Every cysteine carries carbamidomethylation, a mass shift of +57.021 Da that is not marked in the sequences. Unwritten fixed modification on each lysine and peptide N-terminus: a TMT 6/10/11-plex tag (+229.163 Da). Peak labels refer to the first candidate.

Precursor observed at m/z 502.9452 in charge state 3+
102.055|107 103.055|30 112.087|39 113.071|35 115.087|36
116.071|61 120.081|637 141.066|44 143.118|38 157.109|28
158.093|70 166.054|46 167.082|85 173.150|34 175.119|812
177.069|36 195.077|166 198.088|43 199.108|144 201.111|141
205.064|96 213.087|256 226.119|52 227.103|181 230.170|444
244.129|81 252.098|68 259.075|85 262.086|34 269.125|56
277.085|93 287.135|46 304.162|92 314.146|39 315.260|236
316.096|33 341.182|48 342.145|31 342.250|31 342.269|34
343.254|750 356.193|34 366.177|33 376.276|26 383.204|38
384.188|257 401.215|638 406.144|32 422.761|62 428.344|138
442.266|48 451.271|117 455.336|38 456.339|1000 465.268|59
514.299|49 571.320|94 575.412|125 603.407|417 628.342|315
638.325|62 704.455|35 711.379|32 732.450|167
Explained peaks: {"102.055": "Imm-E", "112.087": "Imm-R-NH3", "120.081": "Imm-F", "157.109": "y1-H2O", "158.093": "y1-NH3", "175.119": "y1", "177.069": "M(ox)G-CO internal", "199.108": "PE-CO internal", "201.111": "y3^2+", "205.064": "M(ox)G internal", "227.103": "PE internal", "230.170": "whole tag", "259.075": "EM(ox)-H2O internal", "262.086": "M(ox)GG internal", "277.085": "EM(ox) internal", "287.135": "y2-NH3", "304.162": "y2", "315.260": "a1", "343.254": "b1", "383.204": "y3-H2O", "384.188": "y3-NH3", "401.215": "y3", "428.344": "a2", "456.339": "b2", "514.299": "y4", "571.320": "y5", "575.412": "a3", "603.407": "b3", "628.342": "y6", "704.455": "a4", "711.379": "y7-CH4SO", "732.450": "b4"}
ID: LLFEM(ox)GGIPER
Match probability: 99%
Elemental formula: C65[13C]4H112N15[15N]O19S
Calculated mass: 1505.8115 Da
Explained intensity: 80%
Cleavages seen: 10 of 10
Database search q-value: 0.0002
Measured neutral mass: 1505.814 Da
Stretches of unproven order: none

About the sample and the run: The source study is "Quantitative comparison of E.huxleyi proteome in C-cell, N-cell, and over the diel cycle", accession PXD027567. Species sampled: Emiliania huxleyi. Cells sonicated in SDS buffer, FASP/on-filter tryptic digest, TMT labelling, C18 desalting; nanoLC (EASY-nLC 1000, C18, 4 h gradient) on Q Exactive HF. Enzymatic digestion was performed using trypsin. How were the spectra acquired? On Q Exactive HF, using HCD.